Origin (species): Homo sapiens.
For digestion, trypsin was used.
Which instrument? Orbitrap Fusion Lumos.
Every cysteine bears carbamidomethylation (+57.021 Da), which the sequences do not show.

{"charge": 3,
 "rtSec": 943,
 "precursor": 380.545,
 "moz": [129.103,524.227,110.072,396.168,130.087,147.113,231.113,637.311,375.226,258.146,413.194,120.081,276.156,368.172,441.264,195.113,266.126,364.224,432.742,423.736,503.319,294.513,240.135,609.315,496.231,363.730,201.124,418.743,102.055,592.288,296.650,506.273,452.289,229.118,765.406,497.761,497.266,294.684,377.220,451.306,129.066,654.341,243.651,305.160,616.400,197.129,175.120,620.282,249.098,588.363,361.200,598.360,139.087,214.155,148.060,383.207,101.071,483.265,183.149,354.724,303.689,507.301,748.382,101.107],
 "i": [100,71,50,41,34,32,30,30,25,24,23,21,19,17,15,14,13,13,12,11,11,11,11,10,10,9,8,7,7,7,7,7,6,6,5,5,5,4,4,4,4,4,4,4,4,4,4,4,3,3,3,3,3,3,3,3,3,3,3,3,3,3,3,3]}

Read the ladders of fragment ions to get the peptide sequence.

The precursor ion at m/z 380.545 carries charge 3+, so its neutral mass is 1138.613 Da.

y series, C-terminal end first, starting from the mass of water plus a proton (19.018):
y1 147.113: +128.095 = K
y2 276.156: +129.043 = E
y3 375.226: +99.070 = V
y4 503.319: +128.093 = K
y5 616.400: +113.081 = L/I
Between the last y ion and the whole peptide (MH+): 523.22 = a stretch of undetermined residues

Start at 1.007 (a proton) and follow the b series from the N-terminus:
b 396.168: +395.161 = a stretch of undetermined residues
b 524.227: +128.059 = Q
b 637.311: +113.084 = L/I
b 765.406: +128.095 = K
Remainder from the last b ion to MH+ minus water: 356.20 = a stretch of undetermined residues

Together the steps give <gap 395.161>QLKVEK, with each open stretch written as its mass. L stands for leucine or isoleucine, which have the same mass.

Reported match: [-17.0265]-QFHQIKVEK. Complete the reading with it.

[-17.0265]-QFH accounts for the 395.161 gap (calc. 395.159).
Its calculated mass is 1138.613 Da, and the precursor gives 1138.613.

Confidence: 99%
Annotated peaks:
imm(Q) 101.071
imm(K) 101.107
imm(E) 102.055
imm(H) 110.072
imm(F) 120.081
y1-H2O 129.103
y1-NH3 130.087
y1 147.113
VE-CO internal 201.124
VE internal 229.118
a2 231.113
y4-NH3++ 243.651
y2-H2O 258.146
HQ internal 266.126
y2 276.156
y7+++ 294.513
y6-H2O++ 363.730
y6-NH3++ 364.224
a3 368.172
y3 375.226
b6++ 383.207
b3 396.168
FHQ internal 413.194
b7-H2O++ 423.736
b7++ 432.742
y7++ 441.264
a4 496.231
b8++ 497.266
y4 503.319
b4 524.227
a5 609.315
y5 616.400
b5-NH3 620.282
b5 637.311
b6-NH3 748.382
b6 765.406